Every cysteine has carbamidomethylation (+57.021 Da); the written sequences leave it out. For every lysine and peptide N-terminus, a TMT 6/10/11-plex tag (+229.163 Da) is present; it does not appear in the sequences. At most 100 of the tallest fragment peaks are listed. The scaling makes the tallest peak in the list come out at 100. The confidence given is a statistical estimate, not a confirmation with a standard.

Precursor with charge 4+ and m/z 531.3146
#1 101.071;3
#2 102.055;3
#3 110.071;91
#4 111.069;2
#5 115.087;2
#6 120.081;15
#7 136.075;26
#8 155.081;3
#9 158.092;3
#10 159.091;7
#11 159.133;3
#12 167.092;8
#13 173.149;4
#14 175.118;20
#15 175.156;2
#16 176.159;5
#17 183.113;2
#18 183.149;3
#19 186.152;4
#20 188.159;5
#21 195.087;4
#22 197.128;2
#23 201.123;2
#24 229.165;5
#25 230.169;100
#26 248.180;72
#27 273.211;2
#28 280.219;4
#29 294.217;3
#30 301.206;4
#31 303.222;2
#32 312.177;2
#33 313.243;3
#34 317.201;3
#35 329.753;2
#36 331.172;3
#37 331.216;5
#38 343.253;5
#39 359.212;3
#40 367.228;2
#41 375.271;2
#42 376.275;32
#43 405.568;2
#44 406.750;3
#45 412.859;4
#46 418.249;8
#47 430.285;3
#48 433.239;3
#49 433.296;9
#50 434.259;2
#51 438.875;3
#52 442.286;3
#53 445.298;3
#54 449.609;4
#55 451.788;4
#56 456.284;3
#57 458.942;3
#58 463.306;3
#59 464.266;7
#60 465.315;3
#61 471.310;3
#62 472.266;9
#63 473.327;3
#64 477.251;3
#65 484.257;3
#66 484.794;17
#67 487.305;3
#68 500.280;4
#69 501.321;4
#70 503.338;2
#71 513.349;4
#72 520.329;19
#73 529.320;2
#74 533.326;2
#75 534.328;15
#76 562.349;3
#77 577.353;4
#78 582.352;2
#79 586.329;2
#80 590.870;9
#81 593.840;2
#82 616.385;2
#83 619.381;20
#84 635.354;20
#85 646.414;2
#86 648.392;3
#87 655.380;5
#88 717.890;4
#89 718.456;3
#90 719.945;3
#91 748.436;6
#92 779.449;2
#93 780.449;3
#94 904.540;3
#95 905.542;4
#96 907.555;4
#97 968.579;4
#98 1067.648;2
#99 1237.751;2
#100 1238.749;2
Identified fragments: 376.28: y1, 433.30: y2, 520.33: y3, 635.35: y4, 748.44: y5, 406.75: b5++, 456.28: b6++, 968.58: b7, 484.79: b7++, 1067.65: b8, 534.33: b8++, 590.87: b9++, 1237.75: b10, 619.38: b10++, 458.94: b11+++, 582.35: b3-NH3, 110.07: imm. H, 230.17: cleaved tag, 1238.75: b10 13C
Match: RVNVNVGVLGHIDSGK 0.99
PTMs: only the fixed ones; Monoisotopic mass: 2121.2424 Da; Bonds covered: 11 of 15; From protein: Selenocysteine-specific elongation factor (Eefsec, Q9JHW4); Protein positions: 5-20; Organism: Mus musculus; Measured neutral mass: 2121.229 Da; Order not fixed by the main ion series: R1-N5

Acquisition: Taxon: Mus musculus. Experimental condition: material: CD4+ T cell blasts; extract: streptavidin affinity purification; mixed: p110δ-AviTag vs control pull-down, unstimulated vs TCR-stimulated. Enzyme: trypsin. Acquisition: HCD on Q Exactive Plus.